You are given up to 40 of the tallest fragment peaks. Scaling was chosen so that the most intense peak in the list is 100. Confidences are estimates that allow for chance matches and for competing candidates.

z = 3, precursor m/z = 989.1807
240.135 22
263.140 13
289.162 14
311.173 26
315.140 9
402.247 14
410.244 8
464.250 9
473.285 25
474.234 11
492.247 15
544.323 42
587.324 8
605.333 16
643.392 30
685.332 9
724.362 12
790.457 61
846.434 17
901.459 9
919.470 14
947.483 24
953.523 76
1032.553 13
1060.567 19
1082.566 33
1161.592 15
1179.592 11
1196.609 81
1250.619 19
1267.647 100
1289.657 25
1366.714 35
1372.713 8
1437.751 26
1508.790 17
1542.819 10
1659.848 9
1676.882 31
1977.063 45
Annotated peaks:
| m/z | ion |
|---|---|
| 289.162 | y2 +NR |
| 402.247 | y3 +I |
| 473.285 | y4 +A |
| 544.323 | y5 +A |
| 643.392 | y6 +V |
| 790.457 | y7 +F |
| 953.523 | y8 +Y |
| 1082.566 | y9 +E |
| 1196.609 | y10 +N |
| 1267.647 | y11 +A |
| 1366.714 | y12 +V |
| 1437.751 | y13 +A |
| 1508.790 | y14 +A |
| 1676.882 | y16 +PA |
| 492.247 | b5 |
| 605.333 | b6 +L |
| 919.470 | b8 +WQ |
| 1032.553 | b9 +L |
| 1161.592 | b10 +E |
| 1289.657 | b11 +Q |
| 1179.592 | y10-NH3 |
| 1250.619 | y11-NH3 |
| 1659.848 | y16-NH3 |
| 240.135 | b3-H2O |
| 311.173 | b4-H2O |
| 474.234 | b5-H2O |
| 587.324 | b6-H2O |
| 901.459 | b8-H2O |
| 464.250 | a5 |
| 410.244 | int(PAAAV) |
Peptide call: GLSAYLWQLEQPAAAVANEYFVAAINR 99%
Mods: none | Formula: C137H205N35O39 | Intensity explained: 83% | Species: Streptomyces rimosus | Precursor neutral mass: 2964.520 Da

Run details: Species sampled: Streptomyces rimosus subsp. rimosus. Experimental condition: material: cells. Proteolysis was carried out with trypsin. Tandem mass spectra were obtained on Q Exactive HF. Fragment m/z values are singly charged equivalents where a charge could be assigned, and as recorded otherwise.